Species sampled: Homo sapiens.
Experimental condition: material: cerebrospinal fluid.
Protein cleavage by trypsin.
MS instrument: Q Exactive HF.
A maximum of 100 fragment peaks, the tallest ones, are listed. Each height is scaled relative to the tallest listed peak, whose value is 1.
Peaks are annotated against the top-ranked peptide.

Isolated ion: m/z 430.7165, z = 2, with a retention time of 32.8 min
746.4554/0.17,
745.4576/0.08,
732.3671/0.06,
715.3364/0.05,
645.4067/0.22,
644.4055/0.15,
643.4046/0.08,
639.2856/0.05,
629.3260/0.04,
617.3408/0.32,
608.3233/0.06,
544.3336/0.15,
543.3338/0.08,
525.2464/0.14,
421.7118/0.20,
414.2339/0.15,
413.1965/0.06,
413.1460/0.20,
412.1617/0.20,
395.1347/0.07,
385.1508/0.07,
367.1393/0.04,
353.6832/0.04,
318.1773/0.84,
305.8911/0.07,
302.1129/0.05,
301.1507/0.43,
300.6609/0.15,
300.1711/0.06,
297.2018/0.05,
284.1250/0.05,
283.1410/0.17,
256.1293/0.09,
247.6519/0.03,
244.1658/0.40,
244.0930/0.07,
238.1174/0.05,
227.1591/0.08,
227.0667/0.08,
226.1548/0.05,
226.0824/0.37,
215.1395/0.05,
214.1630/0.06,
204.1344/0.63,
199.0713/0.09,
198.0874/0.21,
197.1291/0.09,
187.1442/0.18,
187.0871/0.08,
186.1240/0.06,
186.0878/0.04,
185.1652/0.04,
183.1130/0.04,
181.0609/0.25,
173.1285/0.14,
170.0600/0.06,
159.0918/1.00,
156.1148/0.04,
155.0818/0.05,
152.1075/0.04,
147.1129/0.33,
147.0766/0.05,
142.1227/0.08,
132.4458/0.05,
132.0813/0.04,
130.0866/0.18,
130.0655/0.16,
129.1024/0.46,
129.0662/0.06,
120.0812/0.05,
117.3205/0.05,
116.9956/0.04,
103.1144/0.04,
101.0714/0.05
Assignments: 147.11: y1; 204.13: y2; 318.18: y3; 617.34: y5; 732.37: y6; 244.09: b2; 129.10: y1-H2O; 130.09: y1-NH3; 186.12: y2-H2O; 301.15: y3-NH3; 414.23: y4-NH3; 300.66: y5-NH3++; 715.34: y6-NH3; 226.08: b2-H2O; 227.07: b2-NH3; 412.16: b3-H2O; 413.15: b3-NH3; 525.25: b4-H2O; 639.29: b5-H2O; 101.07: a1; 421.71: precursor-H2O++; 300.17: internal WL; 302.11: internal DW; 159.09: immonium W
Shortlist:
1. QDWLNGK (confidence 99%)
Modified residues: none
Elemental formula: C38H57N11O12
Theoretical neutral mass: 859.4188 Da
Error: -0.4 ppm
Intensity explained: 58%
Bond coverage: 5 of 6
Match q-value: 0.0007